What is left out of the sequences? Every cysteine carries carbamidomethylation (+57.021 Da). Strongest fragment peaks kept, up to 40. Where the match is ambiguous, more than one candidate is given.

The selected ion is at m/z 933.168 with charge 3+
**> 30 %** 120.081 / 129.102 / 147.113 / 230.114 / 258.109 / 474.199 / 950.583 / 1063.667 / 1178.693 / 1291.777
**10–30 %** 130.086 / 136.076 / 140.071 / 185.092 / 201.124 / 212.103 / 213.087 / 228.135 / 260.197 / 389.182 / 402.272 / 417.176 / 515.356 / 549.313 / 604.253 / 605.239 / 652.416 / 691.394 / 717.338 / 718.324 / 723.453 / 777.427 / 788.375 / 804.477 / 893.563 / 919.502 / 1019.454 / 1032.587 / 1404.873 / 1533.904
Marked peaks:
y1+ +K: 147.113
y2+ +I: 260.197
y4+ +AA: 402.272
y5+ +L: 515.356
y6+ +H: 652.416
y7+ +A: 723.453
y9+ +GI: 893.563
y10+ +G: 950.583
y11+ +L: 1063.667
y12+ +D: 1178.693
y13+ +I: 1291.777
y14+ +I: 1404.873
y15+ +E: 1533.904
b2+ +QT: 230.114
y1-H2O+: 129.102
y1-NH3+: 130.086
b2-H2O+: 212.103
b2-NH3+: 213.087
b4-NH3+: 417.176
b5-NH3+: 474.199
b6-H2O+: 604.253
b6-NH3+: 605.239
b7-H2O+: 717.338
b7-NH3+: 718.324
b8-H2O+: 788.375
int VQ: 228.135
int QE: 258.109
Imm-F: 120.081
Candidate peptides:
#1 QTGFGMLASGSVQEIIDLGGIAHLAAIK 0.99
Modifications: none
Elemental formula: C124H205N33O38S
Calculated mass: 2796.4844 Da
Explained intensity: 77%
Bond coverage: 14 of 27
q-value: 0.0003
Protein: Pyruvate-ferredoxin oxidoreductase (TDE_2198, Q73KL9)
Residues: 135-162

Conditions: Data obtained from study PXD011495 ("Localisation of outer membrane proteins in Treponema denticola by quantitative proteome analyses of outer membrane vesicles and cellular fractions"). In terms of species, the sample is from Treponema denticola ATCC 35405. Conditions of this sample: strain: ATCC 35405. Proteolysis was carried out with trypsin. Acquisition: HCD on Q Exactive.